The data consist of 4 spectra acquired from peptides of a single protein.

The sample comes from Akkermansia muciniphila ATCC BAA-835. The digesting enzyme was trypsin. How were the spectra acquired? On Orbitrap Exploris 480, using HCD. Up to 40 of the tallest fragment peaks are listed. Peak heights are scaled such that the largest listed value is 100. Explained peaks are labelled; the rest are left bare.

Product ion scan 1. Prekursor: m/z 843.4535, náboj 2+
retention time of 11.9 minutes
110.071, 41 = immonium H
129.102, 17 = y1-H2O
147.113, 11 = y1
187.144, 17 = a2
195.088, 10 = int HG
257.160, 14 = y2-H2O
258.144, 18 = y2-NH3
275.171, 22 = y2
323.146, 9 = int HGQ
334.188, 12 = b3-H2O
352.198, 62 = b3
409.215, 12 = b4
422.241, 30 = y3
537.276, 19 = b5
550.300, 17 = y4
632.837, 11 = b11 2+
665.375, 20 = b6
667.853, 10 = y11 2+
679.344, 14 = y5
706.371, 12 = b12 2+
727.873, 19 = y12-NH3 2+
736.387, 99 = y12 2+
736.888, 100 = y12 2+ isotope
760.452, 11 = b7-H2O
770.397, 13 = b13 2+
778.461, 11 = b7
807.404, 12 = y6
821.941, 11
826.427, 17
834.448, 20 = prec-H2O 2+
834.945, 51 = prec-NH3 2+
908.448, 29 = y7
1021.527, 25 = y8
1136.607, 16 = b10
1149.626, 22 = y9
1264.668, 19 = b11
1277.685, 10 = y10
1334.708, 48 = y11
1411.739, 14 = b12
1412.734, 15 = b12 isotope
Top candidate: TLHGQKLTQEQFQK - secure

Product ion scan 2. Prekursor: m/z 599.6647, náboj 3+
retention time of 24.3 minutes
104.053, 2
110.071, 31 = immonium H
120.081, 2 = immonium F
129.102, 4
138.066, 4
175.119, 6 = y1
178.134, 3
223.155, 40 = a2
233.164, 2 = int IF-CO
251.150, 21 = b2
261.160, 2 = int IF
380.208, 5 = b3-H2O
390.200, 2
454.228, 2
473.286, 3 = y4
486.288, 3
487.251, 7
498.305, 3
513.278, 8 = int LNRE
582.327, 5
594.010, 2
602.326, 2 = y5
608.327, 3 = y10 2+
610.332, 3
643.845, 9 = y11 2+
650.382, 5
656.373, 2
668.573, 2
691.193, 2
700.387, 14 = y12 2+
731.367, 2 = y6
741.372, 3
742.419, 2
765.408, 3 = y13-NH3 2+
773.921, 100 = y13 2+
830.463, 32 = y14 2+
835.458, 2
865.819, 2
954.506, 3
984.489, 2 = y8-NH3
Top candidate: HIFLATLNREEAQVR - secure

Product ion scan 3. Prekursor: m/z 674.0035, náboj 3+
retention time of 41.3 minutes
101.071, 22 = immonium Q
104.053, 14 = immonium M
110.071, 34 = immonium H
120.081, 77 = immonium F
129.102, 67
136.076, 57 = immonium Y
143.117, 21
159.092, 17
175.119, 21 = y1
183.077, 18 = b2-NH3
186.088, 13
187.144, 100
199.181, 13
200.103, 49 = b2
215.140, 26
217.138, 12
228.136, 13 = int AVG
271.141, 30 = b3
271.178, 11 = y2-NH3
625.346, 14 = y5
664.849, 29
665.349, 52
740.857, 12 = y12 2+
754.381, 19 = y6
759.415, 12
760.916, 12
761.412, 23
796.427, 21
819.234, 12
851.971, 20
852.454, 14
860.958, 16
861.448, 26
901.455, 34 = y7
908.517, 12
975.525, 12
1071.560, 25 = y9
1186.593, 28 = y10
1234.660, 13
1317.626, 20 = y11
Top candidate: AQAVGLYMDGLFEEAHLR - secure

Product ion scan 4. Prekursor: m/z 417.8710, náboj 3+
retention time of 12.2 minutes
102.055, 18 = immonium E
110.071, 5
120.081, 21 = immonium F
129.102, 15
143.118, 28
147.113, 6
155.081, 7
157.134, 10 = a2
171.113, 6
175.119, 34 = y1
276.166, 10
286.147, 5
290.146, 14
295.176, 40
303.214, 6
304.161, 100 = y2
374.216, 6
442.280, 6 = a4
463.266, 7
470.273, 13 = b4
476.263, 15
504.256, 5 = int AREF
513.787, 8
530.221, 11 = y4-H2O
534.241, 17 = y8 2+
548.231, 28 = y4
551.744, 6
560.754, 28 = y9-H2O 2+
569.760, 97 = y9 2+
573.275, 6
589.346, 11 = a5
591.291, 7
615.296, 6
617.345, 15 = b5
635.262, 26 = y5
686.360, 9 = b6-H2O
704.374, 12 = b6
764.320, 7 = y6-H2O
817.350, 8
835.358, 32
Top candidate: LAREFSEDER - secure

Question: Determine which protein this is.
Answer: PpiC-type peptidyl-prolyl cis-trans isomerase (Amuc_0167, B2ULW7).

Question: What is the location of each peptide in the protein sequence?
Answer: TLHGQKLTQEQFQK (154-167), HIFLATLNREEAQVR (215-229), LAREFSEDER (248-257), AQAVGLYMDGLFEEAHLR (331-348).

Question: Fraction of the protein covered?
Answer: The covered part amounts to 57 of 357 residues (16%).